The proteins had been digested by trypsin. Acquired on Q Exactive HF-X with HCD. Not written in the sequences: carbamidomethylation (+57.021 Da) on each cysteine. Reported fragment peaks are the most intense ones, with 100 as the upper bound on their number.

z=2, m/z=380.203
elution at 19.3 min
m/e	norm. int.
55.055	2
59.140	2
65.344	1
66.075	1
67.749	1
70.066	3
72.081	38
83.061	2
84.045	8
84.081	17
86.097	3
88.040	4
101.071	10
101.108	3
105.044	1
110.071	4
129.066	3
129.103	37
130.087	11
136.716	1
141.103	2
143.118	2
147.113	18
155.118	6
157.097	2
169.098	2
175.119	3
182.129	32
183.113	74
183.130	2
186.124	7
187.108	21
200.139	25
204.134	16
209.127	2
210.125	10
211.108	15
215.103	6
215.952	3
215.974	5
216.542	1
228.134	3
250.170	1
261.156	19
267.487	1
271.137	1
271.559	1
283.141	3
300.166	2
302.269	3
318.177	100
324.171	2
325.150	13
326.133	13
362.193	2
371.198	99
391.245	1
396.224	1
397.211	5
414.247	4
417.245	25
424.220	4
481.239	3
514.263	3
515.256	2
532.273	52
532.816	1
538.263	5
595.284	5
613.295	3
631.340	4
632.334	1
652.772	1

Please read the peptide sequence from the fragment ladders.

Charge 2+ and m/z 380.203 put the neutral mass of the precursor at 758.391 Da.

Take water plus a proton (19.018) as the start and read the y series from the C-terminus:
y1 147.113: +128.095 = K
y2 204.134: +57.021 = G
y3 261.156: +57.022 = G
y4 318.177: +57.021 = G
y5 417.245: +99.068 = V
y6 532.273: +115.028 = D
y7 631.340: +99.067 = V
From the end of the y ladder to the whole peptide (MH+): 128.06 = Q

b ladder as read from the N-terminus, with a proton (1.007) as the base:
b2 228.134: +227.127 = a gap that could be A + R, or L/I + N, or Q + V
b ion 613.295: +385.161 = a stretch of undetermined residues
Last b ion to whole peptide (MH+, less water): 128.09 = K

Peptide match QVDVGGGK; calc. mass 758.392 Da.

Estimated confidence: 99%
Peak assignments: y4 = 318.177; parent-H2O(2+) = 371.198; y6 = 532.273; imm(V) = 72.081; y1-H2O = 129.103; y5 = 417.245; a2 = 200.139; y2-NH3 = 187.108; y3 = 261.156; y1 = 147.113; imm(K-NH3) = 84.081; y2 = 204.134; b2-NH3 = 211.108; b3-NH3 = 326.133; b3-H2O = 325.150; y1-NH3 = 130.087; a1 = 101.071; b2-H2O = 210.125; imm(Q-NH3) = 84.045; y2-H2O = 186.124; internal VD = 215.103; b7-H2O = 595.284; b6-H2O = 538.263; imm(D) = 88.040; y7 = 631.340; b4-H2O = 424.220; b2 = 228.134; y6-H2O = 514.263; b5-H2O = 481.239; b7 = 613.295; imm(K) = 101.108; y5(2+) = 209.127; y4-H2O = 300.166; internal VG = 157.097